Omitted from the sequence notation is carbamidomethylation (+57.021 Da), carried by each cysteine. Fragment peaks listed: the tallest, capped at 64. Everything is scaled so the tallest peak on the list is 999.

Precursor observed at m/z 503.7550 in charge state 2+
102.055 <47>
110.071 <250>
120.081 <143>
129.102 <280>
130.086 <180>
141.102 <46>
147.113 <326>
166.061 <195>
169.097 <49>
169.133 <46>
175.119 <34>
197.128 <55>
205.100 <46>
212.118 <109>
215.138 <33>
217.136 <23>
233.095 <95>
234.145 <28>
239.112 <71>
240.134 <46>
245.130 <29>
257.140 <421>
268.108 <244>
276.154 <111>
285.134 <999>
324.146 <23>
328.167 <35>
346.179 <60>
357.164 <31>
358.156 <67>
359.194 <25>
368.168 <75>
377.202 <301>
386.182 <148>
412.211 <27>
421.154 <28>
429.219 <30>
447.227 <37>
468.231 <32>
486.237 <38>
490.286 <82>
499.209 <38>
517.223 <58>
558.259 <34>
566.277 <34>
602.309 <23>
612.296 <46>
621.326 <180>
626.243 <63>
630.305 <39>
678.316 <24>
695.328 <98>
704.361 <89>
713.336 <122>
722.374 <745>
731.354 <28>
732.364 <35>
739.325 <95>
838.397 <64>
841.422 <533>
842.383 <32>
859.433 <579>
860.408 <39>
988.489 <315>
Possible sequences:
#1 FHTMITEK	0.99
Modifications: none
Monoisotopic mass: 1005.4954 Da
Bonds covered: 7 of 7
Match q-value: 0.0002
Order not shown by the fragments: none
Ions assigned: 102.055 (imm. E), 110.071 (imm. H), 120.081 (imm. F), 129.102 (y1-H2O), 130.086 (y1-NH3), 147.113 (y1), 197.128 (int. IT-H2O), 205.100 (int. TM-CO), 215.138 (int. IT), 217.136 (int. MI-CO), 233.095 (int. TM), 239.112 (int. HT), 245.130 (int. MI), 257.140 (a2), 276.154 (y2), 285.134 (b2), 328.167 (int. TMI-H2O), 346.179 (int. TMI), 359.194 (y3-H2O), 368.168 (b3-H2O), 377.202 (y3), 386.182 (b3), 447.227 (int. TMIT), 490.286 (y4), 499.209 (b4-H2O), 517.223 (b4), 602.309 (a5), 612.296 (b5-H2O), 621.326 (y5), 630.305 (b5), 704.361 (y6-H2O), 713.336 (b6-H2O), 722.374 (y6), 731.354 (b6), 841.422 (y7-H2O), 842.383 (b7-H2O), 859.433 (y7)

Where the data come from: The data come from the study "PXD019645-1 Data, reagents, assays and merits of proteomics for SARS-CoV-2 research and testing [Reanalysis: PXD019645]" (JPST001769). The protein sample was treated with trypsin for digestion. Instrument: Orbitrap Fusion Lumos.